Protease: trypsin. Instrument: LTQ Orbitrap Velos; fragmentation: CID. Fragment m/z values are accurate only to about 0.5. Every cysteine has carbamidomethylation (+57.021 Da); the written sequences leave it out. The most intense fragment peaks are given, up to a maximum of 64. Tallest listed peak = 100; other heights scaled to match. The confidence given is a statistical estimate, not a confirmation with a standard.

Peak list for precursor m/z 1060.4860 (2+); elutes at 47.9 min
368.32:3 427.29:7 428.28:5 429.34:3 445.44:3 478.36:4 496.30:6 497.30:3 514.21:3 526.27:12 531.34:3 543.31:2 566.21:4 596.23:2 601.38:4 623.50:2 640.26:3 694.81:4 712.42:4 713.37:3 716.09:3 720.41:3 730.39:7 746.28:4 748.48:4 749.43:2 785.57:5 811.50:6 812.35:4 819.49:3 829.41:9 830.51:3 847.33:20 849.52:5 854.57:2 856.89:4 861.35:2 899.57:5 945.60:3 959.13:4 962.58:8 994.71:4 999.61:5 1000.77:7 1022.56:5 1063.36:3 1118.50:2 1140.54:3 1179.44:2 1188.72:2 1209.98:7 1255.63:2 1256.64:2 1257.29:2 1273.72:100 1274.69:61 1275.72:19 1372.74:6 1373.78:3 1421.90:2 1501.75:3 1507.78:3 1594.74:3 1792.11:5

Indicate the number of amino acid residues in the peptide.
Residues: 20.

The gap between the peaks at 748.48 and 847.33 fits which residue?
Gap: 98.85 | Match: valine (V) | Residue mass: 99.07

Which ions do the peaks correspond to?
y12 1273.72
y12 13C 1274.69
b8 847.33
y5 526.27
b8-H2O 829.41
y9 962.58
b7-H2O 730.39
b4-H2O 427.29
y13 1372.74
b6-H2O 601.38
b7 748.48
b8-H2O 13C 830.51
b14 1507.78
a7 720.41
a8 819.49
b4 445.44
b15 1594.74
y13 13C 1373.78
b11-H2O 1140.54
b5-H2O 514.21
y14 1501.75
b7 13C 749.43
y12-H2O 1255.63
y8 861.35

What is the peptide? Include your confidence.
EVDTSSEVPITTM(+15.99)TSPVSSH
Chance of being right: 99%
Close rivals: nothing close

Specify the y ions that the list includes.
y5, y8, y9, y12, y13 and y14.